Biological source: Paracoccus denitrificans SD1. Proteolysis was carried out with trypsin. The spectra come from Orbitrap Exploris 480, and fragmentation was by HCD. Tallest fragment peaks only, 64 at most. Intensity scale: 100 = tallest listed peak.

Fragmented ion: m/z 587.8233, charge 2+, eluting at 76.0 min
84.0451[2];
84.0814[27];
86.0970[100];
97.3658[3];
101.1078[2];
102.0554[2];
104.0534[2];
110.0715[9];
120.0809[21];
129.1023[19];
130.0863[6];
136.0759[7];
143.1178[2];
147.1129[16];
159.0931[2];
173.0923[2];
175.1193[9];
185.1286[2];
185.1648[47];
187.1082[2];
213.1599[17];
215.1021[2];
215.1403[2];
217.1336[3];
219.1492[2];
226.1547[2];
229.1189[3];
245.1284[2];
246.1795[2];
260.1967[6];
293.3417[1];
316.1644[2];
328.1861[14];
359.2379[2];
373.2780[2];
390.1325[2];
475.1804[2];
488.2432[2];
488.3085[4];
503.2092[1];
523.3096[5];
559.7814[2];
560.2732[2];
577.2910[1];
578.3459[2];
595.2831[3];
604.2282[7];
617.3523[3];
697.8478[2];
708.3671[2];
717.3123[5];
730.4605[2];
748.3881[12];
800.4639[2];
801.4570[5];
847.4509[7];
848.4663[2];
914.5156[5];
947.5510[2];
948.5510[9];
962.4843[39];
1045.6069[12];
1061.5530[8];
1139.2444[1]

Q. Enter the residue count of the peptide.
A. It contains 10 residues.

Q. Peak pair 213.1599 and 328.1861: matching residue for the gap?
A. A difference of 115.0262 is observed; it matches aspartate (D), residue mass 115.0269.

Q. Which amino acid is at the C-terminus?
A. K, that is, lysine.

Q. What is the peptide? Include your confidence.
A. IVDVMEELVK
Posterior probability: 0.99

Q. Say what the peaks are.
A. {"immonium E-H2O": 84.0451, "immonium K-NH3": 84.0814, "immonium L/I": 86.0970, "immonium K": 101.1078, "immonium E": 102.0554, "immonium M": 104.0534, "y(1)-H2O": 129.1023, "y(1)-NH3": 130.0863, "y(1)": 147.1129, "a(2)": 185.1648, "int VD-CO": 187.1082, "b(2)": 213.1599, "int VD": 215.1021, "y(2)": 246.1795, "b(3)": 328.1861, "int MEE": 390.1325, "y(4)": 488.3085, "y(5)": 617.3523, "y(6)": 748.3881, "y(7)": 847.4509, "y(8)": 962.4843, "y(9)": 1061.5530}

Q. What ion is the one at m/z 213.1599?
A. m/z 213.1599, ion b(2), the first 2 residues (IV), charge 1+.

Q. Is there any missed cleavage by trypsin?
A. No missed sites.

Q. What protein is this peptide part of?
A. NADPH-dependent FMN reductase ArsH (Pden_3133, A1B6S0), residues 190 to 199.

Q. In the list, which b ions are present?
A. b2 and b3.